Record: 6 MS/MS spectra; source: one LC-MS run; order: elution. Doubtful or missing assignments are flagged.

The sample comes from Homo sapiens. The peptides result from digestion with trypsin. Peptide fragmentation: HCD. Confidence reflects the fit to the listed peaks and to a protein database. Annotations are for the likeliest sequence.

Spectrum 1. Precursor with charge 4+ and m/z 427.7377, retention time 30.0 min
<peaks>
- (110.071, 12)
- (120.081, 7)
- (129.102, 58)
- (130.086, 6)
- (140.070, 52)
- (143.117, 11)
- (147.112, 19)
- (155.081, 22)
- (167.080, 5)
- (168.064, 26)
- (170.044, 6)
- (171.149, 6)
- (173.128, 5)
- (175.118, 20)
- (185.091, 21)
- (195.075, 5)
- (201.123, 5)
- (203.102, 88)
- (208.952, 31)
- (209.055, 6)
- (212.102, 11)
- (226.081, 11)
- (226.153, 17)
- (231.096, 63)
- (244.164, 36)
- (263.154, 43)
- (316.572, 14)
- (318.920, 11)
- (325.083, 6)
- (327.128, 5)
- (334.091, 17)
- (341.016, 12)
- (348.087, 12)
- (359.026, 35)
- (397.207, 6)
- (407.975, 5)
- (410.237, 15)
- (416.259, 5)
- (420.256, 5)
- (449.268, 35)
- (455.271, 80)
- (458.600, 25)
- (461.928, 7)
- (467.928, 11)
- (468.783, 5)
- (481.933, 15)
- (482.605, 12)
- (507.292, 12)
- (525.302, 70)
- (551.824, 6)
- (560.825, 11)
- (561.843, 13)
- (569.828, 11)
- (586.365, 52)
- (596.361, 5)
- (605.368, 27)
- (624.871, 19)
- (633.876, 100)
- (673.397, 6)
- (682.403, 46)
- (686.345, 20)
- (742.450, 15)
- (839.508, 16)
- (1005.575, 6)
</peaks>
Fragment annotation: 147.112: y1 +K, 244.164: y2 +P, 525.302: y5 +PPS, 263.154: y5++, 605.368: y11++, 633.876: y12++ +G, 682.403: y13++ +P, 455.271: y13+++, 231.096: b2 +TE, 129.102: y1-H2O, 130.086: y1-NH3, 226.153: y2-H2O, 410.237: y4-H2O, 507.292: y5-H2O, 596.361: y11-H2O++, 624.871: y12-H2O++, 673.397: y13-H2O++, 327.128: b3-H2O, 203.102: a2, 155.081: int. PG, 167.080: int. PS-H2O, 173.128: int. SI-CO, 185.091: int. PS, 201.123: int. SI, 212.102: int. NP
Top candidate: TENPGSIRISKPPSPK (99%)

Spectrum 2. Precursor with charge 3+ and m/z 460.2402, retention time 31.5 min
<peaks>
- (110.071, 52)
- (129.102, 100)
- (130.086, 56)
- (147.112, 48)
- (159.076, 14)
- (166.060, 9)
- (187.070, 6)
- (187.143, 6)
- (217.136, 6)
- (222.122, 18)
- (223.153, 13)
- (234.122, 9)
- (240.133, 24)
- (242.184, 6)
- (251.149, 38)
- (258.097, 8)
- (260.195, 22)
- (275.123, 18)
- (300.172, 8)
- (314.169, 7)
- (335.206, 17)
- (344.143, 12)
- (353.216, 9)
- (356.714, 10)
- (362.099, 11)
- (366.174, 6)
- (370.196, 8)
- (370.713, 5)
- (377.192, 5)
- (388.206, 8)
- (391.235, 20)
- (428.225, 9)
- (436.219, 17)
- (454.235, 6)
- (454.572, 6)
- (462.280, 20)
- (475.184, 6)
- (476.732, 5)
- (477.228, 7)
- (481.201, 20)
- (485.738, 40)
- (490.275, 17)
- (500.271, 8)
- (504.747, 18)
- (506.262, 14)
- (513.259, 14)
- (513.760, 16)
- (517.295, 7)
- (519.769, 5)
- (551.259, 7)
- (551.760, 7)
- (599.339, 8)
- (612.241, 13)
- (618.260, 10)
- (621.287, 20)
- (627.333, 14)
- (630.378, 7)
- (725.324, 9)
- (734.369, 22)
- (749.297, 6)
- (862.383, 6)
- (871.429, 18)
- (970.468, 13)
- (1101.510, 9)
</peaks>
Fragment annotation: 147.112: y1 +K, 260.195: y2 +L, 391.235: y3 +M, 506.262: y4 +D, 621.287: y5 +D, 734.369: y6 +L, 871.429: y7 +H, 436.219: y7++, 504.747: y8++ +H, 129.102: y1-H2O, 130.086: y1-NH3, 242.184: y2-H2O, 240.133: b2-H2O, 353.216: b3-H2O, 490.275: b4-H2O, 627.333: b5-H2O, 314.169: b5-H2O++, 370.713: b6-H2O++, 428.225: b7-H2O++, 970.468: b8-H2O, 485.738: b8-H2O++, 1101.510: b9-H2O, 551.259: b9-H2O++, 454.235: precursor-H2O+++, 223.153: int. IH-CO, 251.149: int. IH, 275.123: int. HH, 344.143: int. LDD, 362.099: int. DDM, 366.174: int. HLD, 388.206: int. IHH, 475.184: int. LDDM, 481.201: int. HLDD, 110.071: immonium H, 454.572: precursor-H2O+++ isotope, 551.760: b9-H2O++ isotope
Top candidate: EKIHHLDDMLK (99%)

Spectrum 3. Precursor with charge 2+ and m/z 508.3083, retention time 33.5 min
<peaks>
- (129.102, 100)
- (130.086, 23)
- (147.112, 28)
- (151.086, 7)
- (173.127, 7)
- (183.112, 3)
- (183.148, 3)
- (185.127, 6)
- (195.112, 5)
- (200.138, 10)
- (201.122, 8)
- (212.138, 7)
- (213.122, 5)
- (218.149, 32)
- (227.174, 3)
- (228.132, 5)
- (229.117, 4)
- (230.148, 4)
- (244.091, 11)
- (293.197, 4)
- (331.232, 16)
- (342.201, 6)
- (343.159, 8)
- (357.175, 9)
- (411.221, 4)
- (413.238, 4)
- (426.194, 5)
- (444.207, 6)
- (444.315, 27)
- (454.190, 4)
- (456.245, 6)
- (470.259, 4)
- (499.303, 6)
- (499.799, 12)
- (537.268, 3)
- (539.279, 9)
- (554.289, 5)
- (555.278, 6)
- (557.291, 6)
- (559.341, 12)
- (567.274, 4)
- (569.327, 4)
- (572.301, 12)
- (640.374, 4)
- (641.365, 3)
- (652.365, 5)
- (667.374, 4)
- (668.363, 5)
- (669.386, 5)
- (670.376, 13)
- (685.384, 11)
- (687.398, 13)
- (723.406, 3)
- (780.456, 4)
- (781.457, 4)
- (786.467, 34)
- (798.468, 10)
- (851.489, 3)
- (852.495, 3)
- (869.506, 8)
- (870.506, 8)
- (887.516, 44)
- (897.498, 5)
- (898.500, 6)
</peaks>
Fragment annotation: 147.112: y1 +K, 218.149: y2 +A, 331.232: y3 +L, 444.315: y4 +L, 559.341: y5 +D, 687.398: y6 +Q, 786.467: y7 +V, 887.516: y8 +T, 230.148: b2 +KT, 572.301: b5 +VQD, 685.384: b6 +L, 798.468: b7 +L, 869.506: b8 +A, 129.102: y1-H2O, 130.086: y1-NH3, 200.138: y2-H2O, 201.122: y2-NH3, 669.386: y6-H2O, 670.376: y6-NH3, 212.138: b2-H2O, 213.122: b2-NH3, 554.289: b5-H2O, 555.278: b5-NH3, 667.374: b6-H2O, 668.363: b6-NH3, 780.456: b7-H2O, 851.489: b8-H2O, 499.303: precursor-H2O++, 499.799: precursor-NH3++, 185.127: int. LA, 227.174: int. LL, 228.132: int. VQ, 229.117: int. DL, 244.091: int. QD, 342.201: int. DLL, 343.159: int. VQD, 357.175: int. QDL, 413.238: int. DLLA, 444.207: int. TVQD, 456.245: int. VQDL, 470.259: int. QDLL, 870.506: b8 isotope
Top candidate: KTVQDLLAK (99%)

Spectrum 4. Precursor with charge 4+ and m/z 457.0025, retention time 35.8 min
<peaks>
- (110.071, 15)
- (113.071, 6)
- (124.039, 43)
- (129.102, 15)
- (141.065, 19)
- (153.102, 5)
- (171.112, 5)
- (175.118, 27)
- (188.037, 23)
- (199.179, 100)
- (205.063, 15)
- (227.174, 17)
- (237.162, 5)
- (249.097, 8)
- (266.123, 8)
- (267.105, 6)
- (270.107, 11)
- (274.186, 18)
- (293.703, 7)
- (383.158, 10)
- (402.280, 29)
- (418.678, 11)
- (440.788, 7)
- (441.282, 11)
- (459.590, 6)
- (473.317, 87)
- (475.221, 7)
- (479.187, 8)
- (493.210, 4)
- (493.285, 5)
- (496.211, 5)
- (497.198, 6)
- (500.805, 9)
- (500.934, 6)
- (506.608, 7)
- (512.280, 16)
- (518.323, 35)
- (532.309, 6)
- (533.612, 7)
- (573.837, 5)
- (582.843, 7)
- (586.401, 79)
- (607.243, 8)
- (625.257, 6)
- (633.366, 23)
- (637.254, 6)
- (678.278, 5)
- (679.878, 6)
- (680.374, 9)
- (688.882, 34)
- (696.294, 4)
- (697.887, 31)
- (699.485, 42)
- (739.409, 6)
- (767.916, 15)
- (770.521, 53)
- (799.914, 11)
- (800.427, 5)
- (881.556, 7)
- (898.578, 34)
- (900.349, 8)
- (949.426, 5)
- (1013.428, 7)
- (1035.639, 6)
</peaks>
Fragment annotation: 175.118: y1 +R, 274.186: y2 +V, 402.280: y3 +K, 473.317: y4 +A, 237.162: y4++, 586.401: y5 +L, 293.703: y5++, 699.485: y6 +L, 770.521: y7 +A, 898.578: y8 +Q, 1035.639: y9 +H, 518.323: y9++, 582.843: y10++ +E, 633.366: y11++ +T, 697.887: y12++ +E, 799.914: y14++ +GM(ox), 533.612: y14+++, 227.174: b2 +LL, 881.556: y8-NH3, 441.282: y8-NH3++, 573.837: y10-H2O++, 688.882: y12-H2O++, 767.916: y14-CH4SO++, 199.179: a2, 171.112: int. LG, 205.063: int. GM(ox), 249.097: int. EH-H2O, 266.123: int. HQ, 267.105: int. EH, 496.211: int. TEHQ, 497.198: int. ETEH, 110.071: immonium H
Top candidate: LLGM(ox)ETEHQALLAKVR (99%)

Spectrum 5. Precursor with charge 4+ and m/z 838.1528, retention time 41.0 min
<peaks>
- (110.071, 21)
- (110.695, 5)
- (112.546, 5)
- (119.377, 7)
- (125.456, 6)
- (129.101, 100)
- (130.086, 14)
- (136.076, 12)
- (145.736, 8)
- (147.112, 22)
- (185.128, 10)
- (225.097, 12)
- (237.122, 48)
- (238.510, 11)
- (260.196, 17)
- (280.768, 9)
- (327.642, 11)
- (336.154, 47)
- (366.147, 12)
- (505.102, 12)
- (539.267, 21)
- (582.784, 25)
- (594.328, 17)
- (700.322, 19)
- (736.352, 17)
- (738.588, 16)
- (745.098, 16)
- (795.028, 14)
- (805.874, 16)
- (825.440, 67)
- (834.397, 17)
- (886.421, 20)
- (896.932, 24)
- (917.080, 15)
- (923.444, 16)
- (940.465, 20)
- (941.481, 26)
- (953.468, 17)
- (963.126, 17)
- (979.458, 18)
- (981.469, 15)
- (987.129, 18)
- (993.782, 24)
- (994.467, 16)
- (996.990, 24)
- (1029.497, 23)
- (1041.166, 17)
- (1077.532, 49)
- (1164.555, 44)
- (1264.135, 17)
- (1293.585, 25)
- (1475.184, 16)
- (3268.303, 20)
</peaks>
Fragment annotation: 147.112: y1 +K, 260.196: y2 +I, 825.440: y7, 940.465: y8 +D, 1077.532: y9 +H, 539.267: y9++, 1164.555: y10 +S, 582.784: y10++, 1293.585: y11 +E, 896.932: y16++, 953.468: y17++ +L, 996.990: y18++ +S, 979.458: b19++, 129.101: y1-H2O, 130.086: y1-NH3, 923.444: y8-NH3, 805.874: b16-H2O++, 336.154: int. TYA, 366.147: int. YAM, 110.071: immonium H, 136.076: immonium Y
Top candidate: KTYAMVSSHSAGHSLASELVESHDGHEEIIK (90%)

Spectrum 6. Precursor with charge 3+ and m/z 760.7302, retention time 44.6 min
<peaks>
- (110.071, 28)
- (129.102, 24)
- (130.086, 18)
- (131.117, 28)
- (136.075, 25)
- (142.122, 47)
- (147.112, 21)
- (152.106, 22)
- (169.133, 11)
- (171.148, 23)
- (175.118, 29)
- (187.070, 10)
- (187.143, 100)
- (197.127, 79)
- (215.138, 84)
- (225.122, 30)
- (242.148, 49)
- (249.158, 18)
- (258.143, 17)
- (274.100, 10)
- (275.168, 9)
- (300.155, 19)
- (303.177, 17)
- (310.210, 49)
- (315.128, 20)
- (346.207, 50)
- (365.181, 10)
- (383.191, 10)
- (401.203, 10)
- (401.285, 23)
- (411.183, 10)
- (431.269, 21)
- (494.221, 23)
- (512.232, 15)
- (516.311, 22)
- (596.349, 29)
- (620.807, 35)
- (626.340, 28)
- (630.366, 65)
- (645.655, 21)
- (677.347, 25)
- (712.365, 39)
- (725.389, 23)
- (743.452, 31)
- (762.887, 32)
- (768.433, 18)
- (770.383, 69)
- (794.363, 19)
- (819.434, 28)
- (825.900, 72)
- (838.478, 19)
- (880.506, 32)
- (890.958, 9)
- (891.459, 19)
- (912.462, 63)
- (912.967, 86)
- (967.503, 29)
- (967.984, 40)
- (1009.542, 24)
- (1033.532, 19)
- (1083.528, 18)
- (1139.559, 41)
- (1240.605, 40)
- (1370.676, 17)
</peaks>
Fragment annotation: 175.118: y1 +R, 303.177: y3 +AG, 431.269: y4 +K, 630.366: y6 +AQ, 743.452: y7 +I, 880.506: y8 +H, 1009.542: y9 +E, 626.340: y11++ +EL, 712.365: y13++ +GD, 762.887: y14++ +T, 819.434: y15++ +L, 912.462: y17++ +GE, 1033.532: y19++ +LQ(deam), 215.138: b2 +LT, 967.984: y18-H2O++, 197.127: b2-H2O, 310.210: b3-H2O, 187.143: a2, 187.070: int. Q(deam)G, 274.100: int. TGD, 300.155: int. LQ(deam)G, 401.203: int. TLQ(deam)G, 110.071: immonium H, 912.967: y17++ isotope
Top candidate: LTLQ(deam)GELTGDELEHIAQKAGR (70%); else LTLQGELTGDELEHIAQKAGR via the M+1 peak (25%)